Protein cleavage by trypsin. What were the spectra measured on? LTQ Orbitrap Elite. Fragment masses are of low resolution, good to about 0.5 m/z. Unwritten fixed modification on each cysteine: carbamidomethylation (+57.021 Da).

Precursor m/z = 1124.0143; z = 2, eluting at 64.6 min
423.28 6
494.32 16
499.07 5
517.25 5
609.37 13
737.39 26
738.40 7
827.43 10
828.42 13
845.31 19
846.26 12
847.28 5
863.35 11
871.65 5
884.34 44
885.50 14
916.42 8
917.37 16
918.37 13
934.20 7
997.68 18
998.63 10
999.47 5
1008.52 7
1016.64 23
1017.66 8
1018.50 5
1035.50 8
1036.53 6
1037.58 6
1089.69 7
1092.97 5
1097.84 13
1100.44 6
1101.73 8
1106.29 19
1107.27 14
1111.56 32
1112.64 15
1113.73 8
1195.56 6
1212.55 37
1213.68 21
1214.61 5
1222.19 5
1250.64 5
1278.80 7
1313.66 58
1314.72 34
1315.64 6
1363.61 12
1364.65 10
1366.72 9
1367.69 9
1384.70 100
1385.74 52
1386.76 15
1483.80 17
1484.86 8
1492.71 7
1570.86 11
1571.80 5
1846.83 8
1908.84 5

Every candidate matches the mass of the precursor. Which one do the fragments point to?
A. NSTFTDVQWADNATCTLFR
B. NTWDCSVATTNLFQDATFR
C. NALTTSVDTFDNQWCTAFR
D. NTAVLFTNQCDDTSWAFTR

B, namely NTWDCSVATTNLFQDATFR.

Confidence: 0.99
Fragment matches: 423.28 (y3) | 494.32 (y4) | 499.07 (b4-H2O) | 517.25 (b4) | 609.37 (y5) | 737.39 (y6) | 738.40 (y6 isotope) | 845.31 (b7-H2O) | 863.35 (b7) | 884.34 (y7) | 885.50 (y7 isotope) | 916.42 (b8-H2O) | 917.37 (b8-NH3) | 997.68 (y8) | 998.63 (y8 isotope) | 1016.64 (y17²⁺) | 1035.50 (b9) | 1036.53 (b9 isotope) | 1111.56 (y9) | 1112.64 (y9 isotope) | 1195.56 (y10-NH3) | 1212.55 (y10) | 1213.68 (y10 isotope) | 1250.64 (b11) | 1313.66 (y11) | 1314.72 (y11 isotope) | 1363.61 (b12) | 1364.65 (b12 isotope) | 1366.72 (y12-H2O) | 1367.69 (y12-NH3) | 1384.70 (y12) | 1385.74 (y12 isotope) | 1483.80 (y13) | 1484.86 (y13 isotope) | 1492.71 (b13-H2O) | 1570.86 (y14) | 1571.80 (y14 isotope) | 1908.84 (b17-NH3)